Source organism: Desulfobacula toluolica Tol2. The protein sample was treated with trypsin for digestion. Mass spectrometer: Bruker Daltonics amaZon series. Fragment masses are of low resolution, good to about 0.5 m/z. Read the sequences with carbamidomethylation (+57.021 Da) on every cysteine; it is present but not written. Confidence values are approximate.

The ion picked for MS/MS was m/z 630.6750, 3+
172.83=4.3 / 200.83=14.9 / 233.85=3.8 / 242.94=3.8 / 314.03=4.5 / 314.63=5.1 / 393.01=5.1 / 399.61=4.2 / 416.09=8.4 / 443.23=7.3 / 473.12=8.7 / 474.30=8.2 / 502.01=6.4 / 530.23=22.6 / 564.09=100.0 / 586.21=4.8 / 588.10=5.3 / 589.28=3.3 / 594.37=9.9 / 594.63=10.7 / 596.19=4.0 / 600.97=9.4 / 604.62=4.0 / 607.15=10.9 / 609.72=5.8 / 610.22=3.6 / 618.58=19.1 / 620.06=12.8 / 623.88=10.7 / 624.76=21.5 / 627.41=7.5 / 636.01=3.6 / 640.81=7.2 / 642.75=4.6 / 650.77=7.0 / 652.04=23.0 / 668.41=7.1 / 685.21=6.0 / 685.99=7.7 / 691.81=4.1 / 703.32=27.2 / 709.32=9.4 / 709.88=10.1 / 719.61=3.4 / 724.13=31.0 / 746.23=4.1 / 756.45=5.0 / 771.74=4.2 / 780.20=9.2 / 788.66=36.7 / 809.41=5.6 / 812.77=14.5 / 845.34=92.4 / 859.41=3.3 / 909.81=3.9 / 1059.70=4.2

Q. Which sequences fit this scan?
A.
  AELEFLKVEKDDQVAR [confident, 99%]

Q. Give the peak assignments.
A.
- b(2), 200.83
- b(3), 314.03
- b(7)++ or y(7)++, 416.09
- b(4), 443.23
- y(4), 473.12
- y(9)++ or b(9)++, 530.23
- y(14)+++, 564.09
- y(5), 588.10
- y(10)++ or b(10)++, 594.37
- y(15)+++, 607.15
- p-H2O+++, 624.76
- y(11)++, 650.77
- b(11)++, 652.04
- y(6) or b(6), 703.32
- b(12)++, 709.32
- y(12)++, 724.13
- y(13)++, 788.66
- y(14)++, 845.34
- y(15)++, 909.81

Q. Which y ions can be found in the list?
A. y4, y5, y11, y12, y13, y14 and y15.